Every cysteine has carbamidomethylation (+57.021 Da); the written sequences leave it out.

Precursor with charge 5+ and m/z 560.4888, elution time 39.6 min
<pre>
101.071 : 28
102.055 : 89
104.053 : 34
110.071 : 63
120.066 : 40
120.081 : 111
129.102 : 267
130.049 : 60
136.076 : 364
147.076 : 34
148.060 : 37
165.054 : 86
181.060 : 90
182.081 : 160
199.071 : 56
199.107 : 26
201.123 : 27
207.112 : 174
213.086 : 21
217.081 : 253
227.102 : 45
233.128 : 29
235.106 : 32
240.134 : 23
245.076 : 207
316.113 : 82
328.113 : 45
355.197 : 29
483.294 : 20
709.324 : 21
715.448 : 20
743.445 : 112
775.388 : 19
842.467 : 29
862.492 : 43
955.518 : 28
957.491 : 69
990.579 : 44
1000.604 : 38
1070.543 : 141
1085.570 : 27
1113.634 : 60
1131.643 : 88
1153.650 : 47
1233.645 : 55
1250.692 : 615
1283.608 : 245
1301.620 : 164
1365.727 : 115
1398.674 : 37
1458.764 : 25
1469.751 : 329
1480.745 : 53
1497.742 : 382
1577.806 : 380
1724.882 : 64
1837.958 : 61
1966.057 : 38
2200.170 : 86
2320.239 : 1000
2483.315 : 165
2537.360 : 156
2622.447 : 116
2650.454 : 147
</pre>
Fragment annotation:
* 101.071 = Q immonium
* 102.055 = y1-H2O
* 104.053 = M immonium
* 120.066 = y1
* 120.081 = F immonium
* 136.076 = Y immonium
* 199.107 = internal PE-CO
* 207.112 = internal AY-CO
* 213.086 = internal PD
* 217.081 = a2
* 227.102 = internal PE
* 235.106 = internal AY
* 245.076 = b2
* 316.113 = b3
* 328.113 = internal PDD
* 355.197 = internal PEK
* 483.294 = internal PEKK
* 743.445 = internal PEKKLF
* 862.492 = y7
* 990.579 = y8
* 1153.650 = y9
* 1233.645 = y20-NH3++
* 1250.692 = y10
* 1301.620 = b11-NH3
* 1365.727 = y11
* 1480.745 = y12
* 1577.806 = y13
* 1724.882 = y14
* 1837.958 = y15
* 1966.057 = y16
* 2320.239 = y19
* 2483.315 = y20
Suggested sequence: DEAYPEKKLFPDDPYKKARQKMT
How sure: 0.99
Mods: none
Elemental formula: C126H196N32O38S
Calculated monoisotopic mass: 2797.4109 Da
Explained intensity: 60%
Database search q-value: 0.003
Protein match: Glutathione S-transferase omega-1 (Gsto1, O09131)
Location: 94-116
Taxon: Mus musculus
Residues whose order the peaks leave open: D1-E2, P5-K7, K17-M22

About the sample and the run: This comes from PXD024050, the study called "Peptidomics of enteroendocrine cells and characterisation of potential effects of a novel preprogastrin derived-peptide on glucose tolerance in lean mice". The sample was obtained from Mus musculus. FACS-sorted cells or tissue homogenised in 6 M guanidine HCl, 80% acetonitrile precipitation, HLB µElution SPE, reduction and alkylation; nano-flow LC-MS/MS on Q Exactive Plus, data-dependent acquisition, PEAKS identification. The peptides went into the measurement without being digested by a protease.